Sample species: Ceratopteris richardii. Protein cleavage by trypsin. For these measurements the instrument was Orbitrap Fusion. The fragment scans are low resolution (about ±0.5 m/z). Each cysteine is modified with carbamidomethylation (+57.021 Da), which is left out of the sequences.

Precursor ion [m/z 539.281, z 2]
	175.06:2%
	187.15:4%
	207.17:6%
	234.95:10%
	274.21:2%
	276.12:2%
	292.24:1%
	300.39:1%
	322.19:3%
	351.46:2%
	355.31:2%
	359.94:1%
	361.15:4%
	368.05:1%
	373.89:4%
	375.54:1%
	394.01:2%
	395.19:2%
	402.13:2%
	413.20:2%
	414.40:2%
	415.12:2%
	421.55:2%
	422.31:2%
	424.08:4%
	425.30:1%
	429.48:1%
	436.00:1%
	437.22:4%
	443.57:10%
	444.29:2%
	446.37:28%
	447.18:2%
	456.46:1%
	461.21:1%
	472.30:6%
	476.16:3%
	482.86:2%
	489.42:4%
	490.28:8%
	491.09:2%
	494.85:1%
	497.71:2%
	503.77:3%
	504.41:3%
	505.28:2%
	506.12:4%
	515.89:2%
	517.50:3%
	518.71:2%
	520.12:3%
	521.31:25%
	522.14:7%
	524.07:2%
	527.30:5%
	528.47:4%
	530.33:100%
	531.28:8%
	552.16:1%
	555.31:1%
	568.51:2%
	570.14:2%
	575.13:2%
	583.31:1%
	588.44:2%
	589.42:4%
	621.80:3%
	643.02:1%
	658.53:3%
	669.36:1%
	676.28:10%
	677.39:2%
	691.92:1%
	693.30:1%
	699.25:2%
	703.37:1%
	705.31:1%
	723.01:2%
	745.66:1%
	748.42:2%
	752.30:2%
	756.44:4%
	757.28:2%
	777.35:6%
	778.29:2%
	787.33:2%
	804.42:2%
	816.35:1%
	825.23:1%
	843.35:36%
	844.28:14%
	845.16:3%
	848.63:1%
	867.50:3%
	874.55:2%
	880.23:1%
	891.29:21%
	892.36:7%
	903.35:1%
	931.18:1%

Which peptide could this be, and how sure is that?
SVSQSVESVR
Probability correct: 99%

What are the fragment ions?
361.15 -> y3 | 490.28 -> y4 | 589.42 -> y5 | 676.28 -> y6 | 891.29 -> y8 | 446.37 -> y8²⁺ | 187.15 -> b2 | 588.44 -> b6 | 699.25 -> b7-H2O | 530.33 -> parent-H2O²⁺ | 491.09 -> y4 isotope | 677.39 -> y6 isotope | 892.36 -> y8 isotope

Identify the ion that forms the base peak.
The peak at m/z 530.33 is parent-H2O²⁺: the whole peptide after loss of water.

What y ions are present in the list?
y3, y4, y5, y6 and y8.

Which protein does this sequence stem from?
Aminopeptidase (KP509_09G084800, A0A8T2U8N0), residues 879 to 888.

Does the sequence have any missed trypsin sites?
Missed cleavages: none.